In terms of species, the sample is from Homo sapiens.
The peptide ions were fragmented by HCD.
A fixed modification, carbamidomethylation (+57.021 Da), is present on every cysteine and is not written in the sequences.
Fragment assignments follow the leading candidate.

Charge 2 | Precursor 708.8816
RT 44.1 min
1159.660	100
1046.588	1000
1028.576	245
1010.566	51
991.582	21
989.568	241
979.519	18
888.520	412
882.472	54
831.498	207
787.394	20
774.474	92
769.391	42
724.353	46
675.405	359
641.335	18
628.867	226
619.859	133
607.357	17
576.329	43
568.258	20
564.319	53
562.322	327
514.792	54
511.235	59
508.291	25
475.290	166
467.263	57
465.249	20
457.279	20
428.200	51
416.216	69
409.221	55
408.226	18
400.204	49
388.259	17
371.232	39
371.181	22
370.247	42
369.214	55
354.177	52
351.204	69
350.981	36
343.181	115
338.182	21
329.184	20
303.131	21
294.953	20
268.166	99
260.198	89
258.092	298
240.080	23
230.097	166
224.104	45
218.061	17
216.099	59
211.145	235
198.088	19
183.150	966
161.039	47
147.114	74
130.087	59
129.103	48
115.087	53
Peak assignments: y1 +K (147.114); y2 +I (260.198); y3 +Q (388.259); y4 +S (475.290); y5 +S (562.322); y6 +L (675.405); y7 +V (774.474); y8 +G (831.498); y9 +G (888.520); y10 +T (989.568); y11 +G (1046.588); y13^2 +PI (628.867); b2 +CP (258.092); b3 +I (371.181); b4 +G (428.200); y1-H2O (129.103); y1-NH3 (130.087); y3-H2O (370.247); y3-NH3 (371.232); y4-H2O (457.279); y11-H2O (1028.576); y11-H2O^2 (514.792); y13-H2O^2 (619.859); b2-H2O (240.080); b5-H2O (511.235); b6-H2O (568.258); b8-H2O (724.353); a2 (230.097); a3 (343.181); a4 (400.204); internal-PI-CO (183.150); internal-SQ-H2O (198.088); internal-PI (211.145); internal-SQ (216.099); internal-PIG (268.166); internal-SSQ (303.131); internal-SQI (329.184); internal-PIGT (369.214); internal-LSSQ (416.216)
Call: CPIGTGGVLSSQIK
Assignment confidence: near certain, 99%
Lower-ranked matches: none found
Mods: only the fixed ones; Molecular formula: C60H105N17O20S; Precursor error: +3.1 ppm; Taxon: Homo sapiens; Neutral mass: 1415.749 Da; Residues the ladder does not order: none